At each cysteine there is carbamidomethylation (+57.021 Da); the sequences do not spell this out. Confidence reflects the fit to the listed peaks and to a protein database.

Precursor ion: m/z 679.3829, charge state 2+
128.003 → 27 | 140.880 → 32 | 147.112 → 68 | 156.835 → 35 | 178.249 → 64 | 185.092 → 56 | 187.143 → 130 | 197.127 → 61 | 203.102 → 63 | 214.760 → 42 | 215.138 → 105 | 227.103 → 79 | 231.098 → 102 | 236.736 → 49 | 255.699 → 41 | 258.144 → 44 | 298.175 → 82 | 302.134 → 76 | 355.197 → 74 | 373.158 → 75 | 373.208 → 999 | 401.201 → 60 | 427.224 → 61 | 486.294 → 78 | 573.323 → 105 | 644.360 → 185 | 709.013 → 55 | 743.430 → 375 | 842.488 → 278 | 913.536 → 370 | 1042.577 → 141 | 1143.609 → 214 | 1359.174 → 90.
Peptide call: LTTEAVVASIPEK
How sure: high
Alternative assignments: -
PTMs: none | Theoretical neutral mass: 1356.7500 Da | Matched intensity: 88% | Bond coverage: 10 of 12 | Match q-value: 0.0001 | Neutral mass: 1356.751 Da | Cleavage: one end was not made by the enzyme
Peak assignments:
- 147.112: y1
- 185.092: TT-H2O internal
- 187.143: a2
- 197.127: b2-H2O
- 203.102: TT internal
- 215.138: b2
- 227.103: PE internal
- 231.098: TE internal
- 258.144: y2-H2O
- 298.175: b3-H2O
- 302.134: TEA internal
- 355.197: y3-H2O
- 373.208: y3
- 401.201: TEAV internal
- 427.224: b4-H2O
- 486.294: y4
- 573.323: y5
- 644.360: y6
- 743.430: y7
- 842.488: y8
- 913.536: y9
- 1042.577: y10
- 1143.609: y11

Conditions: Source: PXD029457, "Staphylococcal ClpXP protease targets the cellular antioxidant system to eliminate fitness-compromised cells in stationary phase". Source organism: Staphylococcus aureus. Digestion enzyme: trypsin. The instrument used was Orbitrap Fusion Lumos.